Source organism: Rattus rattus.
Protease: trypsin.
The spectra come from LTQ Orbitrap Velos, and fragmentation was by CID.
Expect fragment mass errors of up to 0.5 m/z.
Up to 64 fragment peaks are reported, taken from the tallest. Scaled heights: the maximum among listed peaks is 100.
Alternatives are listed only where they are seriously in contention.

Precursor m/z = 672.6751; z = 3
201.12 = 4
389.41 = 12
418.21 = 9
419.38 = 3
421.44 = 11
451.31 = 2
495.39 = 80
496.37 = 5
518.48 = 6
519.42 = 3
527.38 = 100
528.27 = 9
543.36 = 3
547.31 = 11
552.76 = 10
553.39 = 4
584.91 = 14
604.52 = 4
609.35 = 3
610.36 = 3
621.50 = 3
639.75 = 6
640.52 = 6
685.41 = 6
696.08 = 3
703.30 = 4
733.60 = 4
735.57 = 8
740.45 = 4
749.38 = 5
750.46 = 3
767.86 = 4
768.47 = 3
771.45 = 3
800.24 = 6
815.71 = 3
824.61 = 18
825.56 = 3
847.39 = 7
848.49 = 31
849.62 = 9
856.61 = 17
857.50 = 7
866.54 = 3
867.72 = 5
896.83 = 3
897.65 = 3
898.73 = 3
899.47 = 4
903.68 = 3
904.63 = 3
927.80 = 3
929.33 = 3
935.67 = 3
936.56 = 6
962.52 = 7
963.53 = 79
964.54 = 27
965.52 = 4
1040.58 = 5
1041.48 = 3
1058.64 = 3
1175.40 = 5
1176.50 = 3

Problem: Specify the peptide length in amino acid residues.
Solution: Number of residues: 12.

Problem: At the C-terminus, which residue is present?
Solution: Residue: lysine (K).

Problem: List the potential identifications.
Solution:
1. [iTRAQ8plex]-LEGEDDPDRSM[Oxidation]K[iTRAQ8plex] (0.99)

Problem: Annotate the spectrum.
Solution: 418.21 b(1); 419.38 b(1) M+1; 421.44 y(4)++; 451.31 y(1); 527.38 y(6)++; 547.31 b(2); 584.91 y(7)++; 604.52 b(3); 685.41 y(3); 735.57 y(10)++; 824.61 y(4)-NH3; 825.56 y(4)-NH3 M+1; 848.49 b(5); 849.62 b(5) M+1; 963.53 b(6); 964.54 b(6) M+1

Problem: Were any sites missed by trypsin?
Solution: Cleavage did not occur after R9; the total is 1.

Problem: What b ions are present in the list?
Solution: b1, b2, b3, b5 and b6.

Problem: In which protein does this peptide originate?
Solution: Chromogranin-A (Chga, P10354, Rattus norvegicus), residues 377 to 388.

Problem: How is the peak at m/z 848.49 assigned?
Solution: At m/z 848.49 the ion is b(5), which denotes the first 5 residues (LEGED), charge 1+.